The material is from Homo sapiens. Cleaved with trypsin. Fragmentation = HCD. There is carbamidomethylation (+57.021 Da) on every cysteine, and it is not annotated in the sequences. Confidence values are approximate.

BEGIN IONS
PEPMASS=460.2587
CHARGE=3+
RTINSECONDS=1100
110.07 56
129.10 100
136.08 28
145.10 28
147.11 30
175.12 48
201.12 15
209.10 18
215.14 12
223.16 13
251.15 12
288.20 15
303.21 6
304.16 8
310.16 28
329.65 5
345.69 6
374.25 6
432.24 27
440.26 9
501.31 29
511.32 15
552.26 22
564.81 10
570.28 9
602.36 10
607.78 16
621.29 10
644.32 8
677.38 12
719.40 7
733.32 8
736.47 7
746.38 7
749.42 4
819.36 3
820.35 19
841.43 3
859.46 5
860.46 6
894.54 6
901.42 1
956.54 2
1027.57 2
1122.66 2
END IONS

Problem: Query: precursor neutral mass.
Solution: First m/z − 1.00728, then × 3: 1377.754 Da.

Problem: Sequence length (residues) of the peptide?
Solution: Its length is 10 residues.

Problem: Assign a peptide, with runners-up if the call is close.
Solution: HLTAK(+226.08)TPTKR (fairly confident, 90%)

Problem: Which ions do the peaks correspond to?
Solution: 175.12 y1, 303.21 y2, 501.31 y4, 602.36 y5, 956.54 y6, 1027.57 y7, 564.81 y8++, 251.15 b2, 223.16 a2, 110.07 imm H

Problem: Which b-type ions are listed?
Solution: b2.